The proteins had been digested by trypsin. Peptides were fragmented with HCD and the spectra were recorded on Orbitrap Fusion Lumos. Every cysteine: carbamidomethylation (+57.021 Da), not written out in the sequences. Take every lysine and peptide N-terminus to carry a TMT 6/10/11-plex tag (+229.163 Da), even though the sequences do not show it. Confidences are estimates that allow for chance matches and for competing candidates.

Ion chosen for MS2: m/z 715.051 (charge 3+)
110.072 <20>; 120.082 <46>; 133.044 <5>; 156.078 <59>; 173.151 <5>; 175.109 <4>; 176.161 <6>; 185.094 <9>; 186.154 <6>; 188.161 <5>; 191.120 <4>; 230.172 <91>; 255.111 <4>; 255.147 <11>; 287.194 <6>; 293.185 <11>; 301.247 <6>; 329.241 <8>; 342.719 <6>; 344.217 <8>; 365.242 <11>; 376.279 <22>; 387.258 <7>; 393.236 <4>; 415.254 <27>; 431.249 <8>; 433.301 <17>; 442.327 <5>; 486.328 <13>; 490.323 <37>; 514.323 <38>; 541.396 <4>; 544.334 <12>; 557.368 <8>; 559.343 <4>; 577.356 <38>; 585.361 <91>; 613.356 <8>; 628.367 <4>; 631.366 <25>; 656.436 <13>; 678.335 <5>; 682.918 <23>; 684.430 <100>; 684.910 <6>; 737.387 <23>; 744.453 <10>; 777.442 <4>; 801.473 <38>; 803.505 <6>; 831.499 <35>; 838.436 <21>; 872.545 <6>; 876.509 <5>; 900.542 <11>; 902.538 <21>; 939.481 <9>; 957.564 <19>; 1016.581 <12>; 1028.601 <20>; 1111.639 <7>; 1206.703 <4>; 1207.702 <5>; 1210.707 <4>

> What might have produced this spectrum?
GQVAVFANSTTTCSGGK [very strong]

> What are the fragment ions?
120.082 [immonium F], 133.044 [immonium C(cam)], 230.172 [whole tag], 287.194 [b1], 376.279 [y1], 387.258 [a2], 415.254 [b2], 433.301 [y2], 486.328 [a3], 490.323 [y3], 514.323 [b3], 557.368 [a4], 559.343 [y4-H2O], 577.356 [y4], 585.361 [b4], 656.436 [a5], 684.430 [b5], 737.387 [y5], 803.505 [a6], 831.499 [b6], 838.436 [y6], 902.538 [b7], 939.481 [y7], 1016.581 [b8]

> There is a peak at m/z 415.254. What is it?
The peak at m/z 415.254 is assigned to b2, which represents the first 2 residues (GQ), charge 1+.